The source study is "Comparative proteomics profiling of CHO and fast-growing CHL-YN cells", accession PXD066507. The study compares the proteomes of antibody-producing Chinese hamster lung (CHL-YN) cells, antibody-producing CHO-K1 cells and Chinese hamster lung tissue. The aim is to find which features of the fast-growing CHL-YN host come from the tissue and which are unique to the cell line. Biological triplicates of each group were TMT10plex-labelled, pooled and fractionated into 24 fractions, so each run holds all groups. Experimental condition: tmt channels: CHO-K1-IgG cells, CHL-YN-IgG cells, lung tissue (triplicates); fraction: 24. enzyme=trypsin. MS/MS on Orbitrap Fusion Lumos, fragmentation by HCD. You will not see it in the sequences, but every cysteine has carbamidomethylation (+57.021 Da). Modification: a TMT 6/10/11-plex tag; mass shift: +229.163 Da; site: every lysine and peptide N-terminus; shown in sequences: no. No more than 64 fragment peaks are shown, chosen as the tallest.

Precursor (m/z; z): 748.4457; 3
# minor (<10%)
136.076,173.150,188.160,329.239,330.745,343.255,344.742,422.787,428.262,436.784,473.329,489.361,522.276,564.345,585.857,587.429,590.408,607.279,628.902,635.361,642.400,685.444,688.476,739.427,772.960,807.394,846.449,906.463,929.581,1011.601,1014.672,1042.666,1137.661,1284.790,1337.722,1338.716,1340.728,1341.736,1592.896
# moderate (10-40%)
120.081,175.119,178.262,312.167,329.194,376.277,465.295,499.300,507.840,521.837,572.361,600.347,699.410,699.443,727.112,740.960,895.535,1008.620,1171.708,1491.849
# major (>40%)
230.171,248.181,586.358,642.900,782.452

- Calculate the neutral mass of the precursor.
  Using (m/z − 1.00728) × 3, the mass is 2242.315 Da.

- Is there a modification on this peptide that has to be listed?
  Yes. Reportable: oxidation on M10.

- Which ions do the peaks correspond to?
  - y1, 175.119
- y3, 329.194
- y4, 428.262
- y5, 499.300
- y6, 600.347
- y7, 699.410
- y8, 846.449
- b1, 587.429
- b2, 688.476
- b2^2, 344.742
- b4^2, 436.784
- b5, 929.581
- b5^2, 465.295
- b6, 1042.666
- b6^2, 521.837
- b7, 1171.708
- b7^2, 586.358
- b8, 1284.790
- b8^2, 642.900
- b9^2, 699.443
- b10^2, 772.960
- y3-NH3, 312.167
- y8-CH4SO, 782.452
- y9-CH4SO, 895.535
- y10-CH4SO, 1008.620
- y11-CH4SO, 1137.661
- y15-CH4SO, 1491.849
- y16-CH4SO, 1592.896
- a6, 1014.672
- precursor-CH4SO^3, 727.112
- cleaved tag, 230.171

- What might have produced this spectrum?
  KTPSGLELLM[+15.9949]VTAVPGR 99%

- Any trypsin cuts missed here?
  Cleavage was missed after K1, for a total of 1.

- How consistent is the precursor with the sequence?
  Calculated m/z: 748.4448; error: +1.2 ppm.

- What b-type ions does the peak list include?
  b1, b2, b4, b5, b6, b7, b8, b9 and b10.